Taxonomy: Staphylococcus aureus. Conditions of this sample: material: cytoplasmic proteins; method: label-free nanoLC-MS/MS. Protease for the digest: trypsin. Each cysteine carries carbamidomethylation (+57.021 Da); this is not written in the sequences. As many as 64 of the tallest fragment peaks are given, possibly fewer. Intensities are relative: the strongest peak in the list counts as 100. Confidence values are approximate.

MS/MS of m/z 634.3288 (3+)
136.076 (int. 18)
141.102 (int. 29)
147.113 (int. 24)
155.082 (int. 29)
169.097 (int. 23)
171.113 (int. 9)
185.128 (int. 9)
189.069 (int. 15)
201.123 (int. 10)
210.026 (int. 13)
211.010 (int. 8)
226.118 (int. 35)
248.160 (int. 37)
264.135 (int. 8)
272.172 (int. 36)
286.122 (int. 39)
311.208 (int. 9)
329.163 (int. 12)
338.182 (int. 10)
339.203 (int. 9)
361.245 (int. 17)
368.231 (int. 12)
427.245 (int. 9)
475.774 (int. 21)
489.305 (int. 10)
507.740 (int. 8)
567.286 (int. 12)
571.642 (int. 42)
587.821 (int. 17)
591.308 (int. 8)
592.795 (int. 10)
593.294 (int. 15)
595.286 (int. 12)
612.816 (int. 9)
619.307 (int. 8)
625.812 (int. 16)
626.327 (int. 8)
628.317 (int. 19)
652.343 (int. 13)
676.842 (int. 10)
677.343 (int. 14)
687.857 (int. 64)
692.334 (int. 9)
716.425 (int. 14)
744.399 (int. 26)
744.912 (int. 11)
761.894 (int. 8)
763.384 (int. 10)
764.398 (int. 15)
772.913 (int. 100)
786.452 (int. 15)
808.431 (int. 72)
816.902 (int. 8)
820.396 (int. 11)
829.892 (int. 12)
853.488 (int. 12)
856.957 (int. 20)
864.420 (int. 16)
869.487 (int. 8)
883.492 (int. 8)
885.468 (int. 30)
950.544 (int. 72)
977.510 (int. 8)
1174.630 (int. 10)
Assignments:
141.102 internal PA-CO
147.113 y_1
155.082 internal GP
169.097 internal PA
171.113 internal GL
185.128 internal LA
189.069 b_2
226.118 internal GPA
248.160 y_2
286.122 b_3
339.203 internal PAGL
361.245 y_3
427.245 y_7++
475.774 y_8++
489.305 y_4
571.642 y_16+++
587.821 y_10++
628.317 parent-H2O+++
652.343 y_11++
687.857 y_12++
716.425 y_6
744.399 y_13++
764.398 y_14-NH3++
772.913 y_14++
808.431 y_15++
853.488 y_7
856.957 y_16++
885.468 y_17++
950.544 y_8
1174.630 y_10
Peptide matches: {"MGPAGLAESHPHNIQITK": 0.99}
PTMs: none; Elemental formula: C82H133N25O25S; Monoisotopic mass: 1899.9625 Da; Precursor mass error: +1.1 ppm; Share of listed intensity explained: 68%; Bond coverage: 15 of 17; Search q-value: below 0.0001; Observed mass: 1899.965 Da